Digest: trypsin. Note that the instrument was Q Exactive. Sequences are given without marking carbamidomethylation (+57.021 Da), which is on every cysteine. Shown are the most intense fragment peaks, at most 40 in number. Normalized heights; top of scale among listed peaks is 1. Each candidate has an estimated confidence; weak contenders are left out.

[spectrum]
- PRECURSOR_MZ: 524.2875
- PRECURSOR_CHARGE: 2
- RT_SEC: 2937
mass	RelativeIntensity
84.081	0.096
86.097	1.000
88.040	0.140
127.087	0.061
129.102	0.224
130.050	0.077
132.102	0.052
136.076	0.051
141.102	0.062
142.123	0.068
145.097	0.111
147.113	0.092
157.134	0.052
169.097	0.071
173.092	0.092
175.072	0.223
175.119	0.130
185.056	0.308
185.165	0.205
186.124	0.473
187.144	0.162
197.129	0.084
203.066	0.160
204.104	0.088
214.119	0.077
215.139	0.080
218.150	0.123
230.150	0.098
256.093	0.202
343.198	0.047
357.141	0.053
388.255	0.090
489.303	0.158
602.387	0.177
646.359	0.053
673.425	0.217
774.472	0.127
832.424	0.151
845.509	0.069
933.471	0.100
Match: DSATALTGIAK
ID confidence: firm, 99%
Explained intensity: 68%; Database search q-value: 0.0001; Neutral mass: 1046.560 Da
Marked peaks: 86.097 [immonium L/I] | 185.056 [b_2-H2O] | 129.102 [y_1-H2O] | 175.072 [a_2] | 673.425 [y_7] | 256.093 [b_3-H2O] | 602.387 [y_6] | 187.144 [internal LT-CO] | 203.066 [b_2] | 489.303 [y_5] | 88.040 [a_1] | 774.472 [y_8] | 218.150 [y_2] | 145.097 [internal AT-CO] | 84.081 [immonium K-NH3] | 173.092 [internal AT] | 147.113 [y_1] | 388.255 [y_4] | 197.129 [internal LT-H2O] | 215.139 [internal LT] | 845.509 [y_9] | 357.141 [b_4-H2O] | 343.198 [internal ALTG]